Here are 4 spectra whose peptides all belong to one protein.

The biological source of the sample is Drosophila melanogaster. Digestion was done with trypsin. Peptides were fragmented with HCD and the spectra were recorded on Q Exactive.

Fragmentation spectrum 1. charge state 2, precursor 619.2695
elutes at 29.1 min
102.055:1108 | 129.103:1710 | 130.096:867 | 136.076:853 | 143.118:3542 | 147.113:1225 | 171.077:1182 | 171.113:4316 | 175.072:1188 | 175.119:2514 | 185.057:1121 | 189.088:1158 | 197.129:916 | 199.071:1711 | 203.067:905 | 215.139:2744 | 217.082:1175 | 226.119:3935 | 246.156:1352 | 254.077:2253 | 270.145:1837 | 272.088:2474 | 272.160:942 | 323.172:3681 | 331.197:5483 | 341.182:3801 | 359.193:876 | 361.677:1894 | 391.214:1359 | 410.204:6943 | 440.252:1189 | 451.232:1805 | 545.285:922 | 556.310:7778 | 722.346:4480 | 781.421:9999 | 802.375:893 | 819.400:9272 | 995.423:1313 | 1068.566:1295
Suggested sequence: DSSEPPYSEAR (99%)
Fragment assignments:
mz,ion
102.055,Imm-E
136.076,Imm-Y
175.072,a2
175.119,y1
185.057,b2-H2O
203.067,b2
246.156,y2
272.088,b3-H2O
361.677,y6++
410.204,y7++
722.346,y6
802.375,y7-NH3
819.400,y7

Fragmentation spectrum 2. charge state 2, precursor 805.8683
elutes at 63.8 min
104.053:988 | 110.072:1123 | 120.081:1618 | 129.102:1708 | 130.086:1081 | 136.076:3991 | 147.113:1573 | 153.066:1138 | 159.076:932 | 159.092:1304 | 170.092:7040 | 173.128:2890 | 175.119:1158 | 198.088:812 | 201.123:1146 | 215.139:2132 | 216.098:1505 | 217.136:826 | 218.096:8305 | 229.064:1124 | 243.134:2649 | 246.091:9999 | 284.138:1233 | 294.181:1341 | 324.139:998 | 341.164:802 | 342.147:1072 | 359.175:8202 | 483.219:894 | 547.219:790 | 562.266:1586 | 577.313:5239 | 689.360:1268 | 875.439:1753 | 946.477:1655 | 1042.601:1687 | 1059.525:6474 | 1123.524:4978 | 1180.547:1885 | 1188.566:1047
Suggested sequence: NMLEPSTNM[Oxidation]PWFK (95%)
Fragment assignments:
mz,ion
104.053,Imm-M
120.081,Imm-F
129.102,y1-H2O
130.086,y1-NH3
147.113,y1
159.092,Imm-W
198.088,TN-H2O internal
215.139,LE-CO internal
216.098,TN internal
218.096,a2
229.064,b2-NH3
243.134,LE internal
246.091,b2
284.138,PW internal
294.181,y2
341.164,b3-H2O
342.147,b3-NH3
359.175,b3
547.219,PSTNM[Oxidation] internal
562.266,y9++
577.313,y4
875.439,y7-CH4SO
1059.525,y9-CH4SO
1123.524,y9
1188.566,y10-CH4SO

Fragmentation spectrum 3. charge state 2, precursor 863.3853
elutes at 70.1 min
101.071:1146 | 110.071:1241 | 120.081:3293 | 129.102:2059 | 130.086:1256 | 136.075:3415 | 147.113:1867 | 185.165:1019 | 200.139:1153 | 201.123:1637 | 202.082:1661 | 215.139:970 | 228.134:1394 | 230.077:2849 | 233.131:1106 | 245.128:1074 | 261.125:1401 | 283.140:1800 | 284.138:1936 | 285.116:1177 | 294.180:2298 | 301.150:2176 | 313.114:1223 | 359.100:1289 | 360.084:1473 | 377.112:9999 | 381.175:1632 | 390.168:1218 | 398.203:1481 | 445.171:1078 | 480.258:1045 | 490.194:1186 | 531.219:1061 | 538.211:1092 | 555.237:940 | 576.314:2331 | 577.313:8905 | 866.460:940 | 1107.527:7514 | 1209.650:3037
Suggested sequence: DNM[Oxidation]LEPSTNMPWFK (99%)
Fragment assignments:
mz,ion
120.081,Imm-F
129.102,y1-H2O
130.086,y1-NH3
147.113,y1
202.082,a2
230.077,b2
233.131,M[Oxidation]L-CO internal
261.125,M[Oxidation]L internal
284.138,PW internal
294.180,y2
313.114,b3-CH4SO
359.100,b3-H2O
360.084,b3-NH3
377.112,b3
390.168,M[Oxidation]LE internal
480.258,y3
490.194,b4
531.219,PSTNM internal
555.237,b5-CH4SO
577.313,y4
1107.527,y9

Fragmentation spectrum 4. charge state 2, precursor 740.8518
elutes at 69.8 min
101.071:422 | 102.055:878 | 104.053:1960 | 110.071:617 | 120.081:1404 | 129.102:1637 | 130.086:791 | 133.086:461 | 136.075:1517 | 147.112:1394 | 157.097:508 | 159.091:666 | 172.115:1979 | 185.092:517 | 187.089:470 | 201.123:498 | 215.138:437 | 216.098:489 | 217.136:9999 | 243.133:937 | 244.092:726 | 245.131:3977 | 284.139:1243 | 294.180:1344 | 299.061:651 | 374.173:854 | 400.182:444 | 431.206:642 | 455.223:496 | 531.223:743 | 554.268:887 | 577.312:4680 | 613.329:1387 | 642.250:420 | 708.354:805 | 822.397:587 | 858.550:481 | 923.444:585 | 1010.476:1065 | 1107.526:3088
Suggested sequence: MLEPSTNMPWFK (99%)
Fragment assignments:
mz,ion
102.055,Imm-E
104.053,Imm-M
120.081,Imm-F
129.102,y1-H2O
130.086,y1-NH3
147.112,y1
157.097,PS-CO internal
159.091,Imm-W
185.092,PS internal
215.138,LE-CO internal
216.098,TN internal
217.136,a2
243.133,LE internal
245.131,b2
284.139,PW internal
294.180,y2
374.173,b3
400.182,PSTN internal
431.206,PWF internal
531.223,PSTNM internal
554.268,y9++
577.312,y4
708.354,y5
822.397,y6
923.444,y7
1010.476,y8
1107.526,y9

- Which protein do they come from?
  Elongation factor 1-alpha 1 (eEF1alpha1, P08736).

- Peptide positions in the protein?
  DSSEPPYSEAR (156-166), DNMLEPSTNMPWFK (199-212), NMLEPSTNMPWFK (200-212), MLEPSTNMPWFK (201-212).

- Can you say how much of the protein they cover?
  That is 25 of 463 residues, so 5%.